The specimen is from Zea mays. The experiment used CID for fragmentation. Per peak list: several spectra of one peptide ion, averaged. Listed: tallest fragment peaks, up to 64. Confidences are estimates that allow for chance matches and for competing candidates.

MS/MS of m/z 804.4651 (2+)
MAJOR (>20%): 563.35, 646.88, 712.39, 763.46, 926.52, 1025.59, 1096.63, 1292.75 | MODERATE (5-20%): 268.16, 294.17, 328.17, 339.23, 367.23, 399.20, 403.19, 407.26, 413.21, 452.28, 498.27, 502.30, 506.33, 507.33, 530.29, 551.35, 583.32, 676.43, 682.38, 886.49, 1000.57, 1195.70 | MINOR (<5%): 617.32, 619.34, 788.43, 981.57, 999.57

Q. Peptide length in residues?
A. Number of residues: 15.

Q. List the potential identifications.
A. ALMPVAVYSIGVLFK
Probability correct: 99%
Not ruled out: nothing close

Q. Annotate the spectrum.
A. int(PVA) = 268.16; y2 = 294.17; int(MPV) = 328.17; int(PVAV) = 367.23; int(MPVA) = 399.20; y3 = 407.26; b4 = 413.21; y4 = 506.33; int(PVAVY) = 530.29; y5 = 563.35; b6 = 583.32; int(PVAVYS) = 617.32; y12++ = 646.88; y6 = 676.43; b7 = 682.38; y13++ = 712.39; y7 = 763.46; y8 = 926.52; y9 = 1025.59; y10 = 1096.63; y11 = 1195.70; y12 = 1292.75

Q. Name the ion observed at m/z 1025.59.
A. m/z 1025.59 is labelled y9, which refers to the last 9 residues (VYSIGVLFK), charge 1+.

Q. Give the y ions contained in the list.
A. y2, y3, y4, y5, y6, y7, y8, y9, y10, y11, y12 and y13.

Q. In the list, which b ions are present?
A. b4, b6 and b7.